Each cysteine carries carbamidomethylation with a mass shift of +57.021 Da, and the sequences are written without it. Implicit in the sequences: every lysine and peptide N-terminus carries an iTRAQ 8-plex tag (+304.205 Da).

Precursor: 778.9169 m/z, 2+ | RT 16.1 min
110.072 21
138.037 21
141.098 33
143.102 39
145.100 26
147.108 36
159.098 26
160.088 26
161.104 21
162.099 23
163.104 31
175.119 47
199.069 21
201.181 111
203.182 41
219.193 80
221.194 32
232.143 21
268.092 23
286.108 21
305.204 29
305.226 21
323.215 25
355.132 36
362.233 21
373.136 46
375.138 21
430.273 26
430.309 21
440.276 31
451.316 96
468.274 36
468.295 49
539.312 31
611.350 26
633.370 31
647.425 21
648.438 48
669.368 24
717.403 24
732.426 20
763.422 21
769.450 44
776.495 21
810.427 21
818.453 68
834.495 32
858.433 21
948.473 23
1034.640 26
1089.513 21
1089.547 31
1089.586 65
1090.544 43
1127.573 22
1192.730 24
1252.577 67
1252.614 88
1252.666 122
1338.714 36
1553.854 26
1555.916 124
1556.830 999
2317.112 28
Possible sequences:
#1 YAAEATSEVVGR (90%)
Mass error: +2.8 ppm
Share of listed intensity explained: 8%
Backbone bonds with an ion: 6 of 11
Explained peaks: 175.119 -> y1; 232.143 -> y2; 430.273 -> y4; 440.276 -> a1; 468.274 -> b1; 539.312 -> b2; 810.427 -> b5; 1089.547 -> y11; 1127.573 -> b8

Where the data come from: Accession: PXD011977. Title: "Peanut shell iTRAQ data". Sample source (organism): Arachis hypogaea. Protein cleavage by trypsin. The mass spectrometer used for acquisition was TripleTOF 5600.